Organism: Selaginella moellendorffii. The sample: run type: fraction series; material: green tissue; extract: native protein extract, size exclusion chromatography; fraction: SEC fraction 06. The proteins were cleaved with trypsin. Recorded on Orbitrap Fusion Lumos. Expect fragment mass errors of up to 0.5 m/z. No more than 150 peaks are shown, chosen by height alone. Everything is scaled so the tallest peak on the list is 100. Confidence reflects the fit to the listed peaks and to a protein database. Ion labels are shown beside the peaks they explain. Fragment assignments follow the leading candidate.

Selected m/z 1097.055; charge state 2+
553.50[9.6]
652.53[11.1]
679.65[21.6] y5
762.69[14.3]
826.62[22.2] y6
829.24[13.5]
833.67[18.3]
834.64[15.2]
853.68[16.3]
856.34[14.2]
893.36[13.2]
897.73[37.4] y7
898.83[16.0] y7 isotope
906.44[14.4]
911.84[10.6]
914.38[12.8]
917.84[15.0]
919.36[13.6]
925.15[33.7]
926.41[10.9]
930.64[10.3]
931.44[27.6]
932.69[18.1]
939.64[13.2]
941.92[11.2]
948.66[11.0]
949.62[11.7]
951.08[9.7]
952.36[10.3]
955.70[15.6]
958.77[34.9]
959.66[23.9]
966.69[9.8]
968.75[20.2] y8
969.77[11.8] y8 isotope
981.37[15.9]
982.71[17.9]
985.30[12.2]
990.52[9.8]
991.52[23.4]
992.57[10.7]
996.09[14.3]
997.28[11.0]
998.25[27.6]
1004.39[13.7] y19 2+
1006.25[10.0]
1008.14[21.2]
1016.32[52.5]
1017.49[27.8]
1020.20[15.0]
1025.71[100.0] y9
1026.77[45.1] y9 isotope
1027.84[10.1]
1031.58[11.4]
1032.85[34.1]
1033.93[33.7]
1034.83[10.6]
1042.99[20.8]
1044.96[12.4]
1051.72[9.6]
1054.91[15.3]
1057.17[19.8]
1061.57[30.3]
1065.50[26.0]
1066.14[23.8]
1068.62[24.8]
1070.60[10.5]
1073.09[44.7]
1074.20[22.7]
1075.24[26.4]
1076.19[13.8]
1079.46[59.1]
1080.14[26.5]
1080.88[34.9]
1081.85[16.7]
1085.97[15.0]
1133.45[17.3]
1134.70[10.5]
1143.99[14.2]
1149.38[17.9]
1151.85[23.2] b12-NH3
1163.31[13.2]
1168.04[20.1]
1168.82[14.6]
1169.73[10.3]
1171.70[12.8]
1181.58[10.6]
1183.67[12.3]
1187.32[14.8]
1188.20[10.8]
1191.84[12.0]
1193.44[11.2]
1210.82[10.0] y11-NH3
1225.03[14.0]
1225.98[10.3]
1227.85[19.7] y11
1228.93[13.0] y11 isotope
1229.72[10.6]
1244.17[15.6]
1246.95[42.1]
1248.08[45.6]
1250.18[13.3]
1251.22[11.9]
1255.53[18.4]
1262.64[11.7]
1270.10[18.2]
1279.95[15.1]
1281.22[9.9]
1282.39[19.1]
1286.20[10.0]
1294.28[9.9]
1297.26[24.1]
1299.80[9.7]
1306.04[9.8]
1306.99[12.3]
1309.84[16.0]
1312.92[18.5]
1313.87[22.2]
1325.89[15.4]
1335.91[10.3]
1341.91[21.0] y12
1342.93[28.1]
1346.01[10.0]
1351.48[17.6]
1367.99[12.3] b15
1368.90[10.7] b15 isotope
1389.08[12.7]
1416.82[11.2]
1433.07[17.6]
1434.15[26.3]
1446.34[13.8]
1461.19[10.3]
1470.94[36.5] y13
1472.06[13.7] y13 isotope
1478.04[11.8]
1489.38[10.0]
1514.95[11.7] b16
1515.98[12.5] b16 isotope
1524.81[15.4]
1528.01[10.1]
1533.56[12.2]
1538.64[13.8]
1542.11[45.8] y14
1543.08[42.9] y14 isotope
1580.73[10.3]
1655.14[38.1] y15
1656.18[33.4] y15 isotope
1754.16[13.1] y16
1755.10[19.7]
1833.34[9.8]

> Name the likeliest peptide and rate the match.
  VSGPVVIAENMAGAAM(ox)YELVR | 0.99

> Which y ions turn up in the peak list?
y5, y6, y7, y8, y9, y11, y12, y13, y14, y15, y16 and y19.

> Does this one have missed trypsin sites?
Zero missed sites.

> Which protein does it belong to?
V-type proton ATPase catalytic subunit A (SELMODRAFT_169650, D8RAI7), residues 22 to 42.

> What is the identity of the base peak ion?
m/z 1025.71, ion y9, the last 9 residues (GAAMYELVR), charge 1+.